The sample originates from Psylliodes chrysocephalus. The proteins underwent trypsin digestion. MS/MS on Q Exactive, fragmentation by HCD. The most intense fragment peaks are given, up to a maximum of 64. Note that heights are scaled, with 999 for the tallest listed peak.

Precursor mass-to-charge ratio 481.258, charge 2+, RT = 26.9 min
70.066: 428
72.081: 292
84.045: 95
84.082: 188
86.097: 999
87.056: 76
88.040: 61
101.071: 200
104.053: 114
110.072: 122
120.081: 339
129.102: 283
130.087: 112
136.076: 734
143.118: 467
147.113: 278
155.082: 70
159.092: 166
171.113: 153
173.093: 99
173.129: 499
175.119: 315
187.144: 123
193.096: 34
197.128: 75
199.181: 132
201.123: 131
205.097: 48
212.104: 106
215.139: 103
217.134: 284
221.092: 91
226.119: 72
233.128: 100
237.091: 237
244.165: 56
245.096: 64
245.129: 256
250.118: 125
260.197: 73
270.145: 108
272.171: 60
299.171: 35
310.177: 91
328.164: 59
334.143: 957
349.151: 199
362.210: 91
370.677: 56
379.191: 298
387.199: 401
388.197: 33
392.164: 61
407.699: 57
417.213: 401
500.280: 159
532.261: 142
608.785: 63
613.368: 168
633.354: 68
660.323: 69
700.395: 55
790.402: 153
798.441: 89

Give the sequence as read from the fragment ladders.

For precursor m/z 481.258 and charge 2+: neutral mass 960.501 Da.

Starting from water plus a proton (19.018), the y series reads from the C-terminus:
y1 175.119: +156.101 = R
y3 387.199: +212.080 = tentatively D + P, order unknown
y4 500.280: +113.081 = L/I
y5 613.368: +113.088 = L/I
y7 798.441: +185.073 = tentatively A + N, or G + Q, order unknown
The last y ion falls 163.07 short of MH+, which corresponds to Y

b-ion series, N-terminus onward, starting at 1.007 (a proton):
b2 221.092: +220.085 = tentatively G + Y, order unknown
b3 349.151: +128.059 = Q

b 221.092 plus y 798.441 differs from the neutral mass plus two protons by 57.02 = G

Reading, N- to C-terminus: YGQLL{212.080}R (unresolved stretches are given as masses). Read L as L or I.

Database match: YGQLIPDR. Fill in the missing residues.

212.080 Da is PD, whose residues add up to 212.080.
Peptide mass: 960.503 Da (calculated).

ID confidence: confident, 99%
Explained peaks: y1 at 175.119 | y3 at 387.199 | y4 at 500.280 | y5 at 613.368 | y7 at 798.441 | b2 at 221.092 | b3 at 349.151 | y6-H2O²⁺ at 362.210 | a2 at 193.096 | internal GQL at 299.171 | imm P at 70.066 | imm Q-NH3 at 84.045 | imm L/I at 86.097 | imm D at 88.040 | imm Q at 101.071 | imm Y at 136.076